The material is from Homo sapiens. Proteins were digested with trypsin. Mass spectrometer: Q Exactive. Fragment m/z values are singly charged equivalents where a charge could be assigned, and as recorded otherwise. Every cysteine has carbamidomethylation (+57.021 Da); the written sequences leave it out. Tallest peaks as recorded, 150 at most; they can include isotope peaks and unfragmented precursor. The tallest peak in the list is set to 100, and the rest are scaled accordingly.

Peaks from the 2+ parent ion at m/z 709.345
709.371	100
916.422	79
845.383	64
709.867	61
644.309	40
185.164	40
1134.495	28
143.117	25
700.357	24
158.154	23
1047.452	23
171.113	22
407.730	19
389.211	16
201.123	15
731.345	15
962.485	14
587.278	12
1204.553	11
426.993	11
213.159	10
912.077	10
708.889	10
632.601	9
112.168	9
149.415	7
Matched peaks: 587.278 (y5), 644.309 (y6), 731.345 (y7), 845.383 (y8), 916.422 (y9), 1047.452 (y10), 1134.495 (y11), 171.113 (b2), 143.117 (a2), 201.123 (internal LS)
Putative peptide: GILSMANSGPNSNR - firm
Source protein: RING-type E3 ubiquitin-protein ligase PPIL2 (PPIL2, Q13356); Neutral mass: 1416.675 Da; Order taken from the database: G1-I2, P10-R14